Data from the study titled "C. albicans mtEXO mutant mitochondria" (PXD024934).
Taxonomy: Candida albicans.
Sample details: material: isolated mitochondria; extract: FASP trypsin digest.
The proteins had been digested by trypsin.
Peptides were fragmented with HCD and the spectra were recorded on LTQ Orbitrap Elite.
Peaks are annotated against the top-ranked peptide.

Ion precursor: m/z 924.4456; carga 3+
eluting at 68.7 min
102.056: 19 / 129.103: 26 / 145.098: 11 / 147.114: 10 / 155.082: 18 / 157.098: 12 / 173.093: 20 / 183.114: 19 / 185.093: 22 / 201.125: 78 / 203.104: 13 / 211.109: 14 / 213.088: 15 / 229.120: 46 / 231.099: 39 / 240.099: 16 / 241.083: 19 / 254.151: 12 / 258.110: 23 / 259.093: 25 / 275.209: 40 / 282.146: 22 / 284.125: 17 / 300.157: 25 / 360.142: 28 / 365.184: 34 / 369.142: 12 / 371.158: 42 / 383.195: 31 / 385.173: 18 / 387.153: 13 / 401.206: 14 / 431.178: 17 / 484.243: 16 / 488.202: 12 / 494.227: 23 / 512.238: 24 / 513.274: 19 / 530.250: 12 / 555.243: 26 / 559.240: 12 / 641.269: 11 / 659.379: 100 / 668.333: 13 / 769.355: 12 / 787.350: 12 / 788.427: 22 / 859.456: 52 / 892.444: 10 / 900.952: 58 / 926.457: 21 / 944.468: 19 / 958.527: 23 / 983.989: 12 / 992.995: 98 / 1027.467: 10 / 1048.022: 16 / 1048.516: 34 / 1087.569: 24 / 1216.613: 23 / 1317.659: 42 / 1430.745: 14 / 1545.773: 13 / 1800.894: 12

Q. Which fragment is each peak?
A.
  659.38 y6
  993.00 y19^2
  201.13 a2
  900.95 y17^2
  859.46 y8
  229.12 b2
  371.16 internal PSAD
  1317.66 y12
  275.21 y2
  231.10 internal TE
  1048.52 y20-NH3^2
  383.20 b4-H2O
  360.14 internal TEE
  129.10 y1-H2O
  555.24 internal PSPSAD
  300.16 b3
  259.09 internal EE
  1087.57 y10
  512.24 b5-H2O
  1216.61 y11
  258.11 internal EQ
  958.53 y9
  282.15 b3-H2O
  185.09 internal PS
  788.43 y7
  173.09 internal AT
  241.08 internal EE-H2O
  944.47 y18^2
  102.06 a1
  513.27 internal PTADK
  155.08 internal AT-H2O
  385.17 internal PTAD
  431.18 internal ATEE
  1048.02 y20-H2O^2
  240.10 internal EQ-H2O
  484.24 internal PSADI
  213.09 internal TE-H2O
  211.11 b2-H2O
  1430.75 y13
  401.21 b4
  387.15 internal EEQ
  1545.77 y14
  203.10 internal TE-CO
  787.35 b7
  157.10 internal PS-CO
  983.99 y19-H2O^2
  530.25 b5
  1800.89 y17
  488.20 internal TEEQ
  369.14 internal EEQ-H2O
  145.10 internal AT-CO
  147.11 y1
  892.44 y17-NH3^2

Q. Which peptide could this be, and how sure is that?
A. EVATEEQPSPSADITEEVAEPTADKK - secure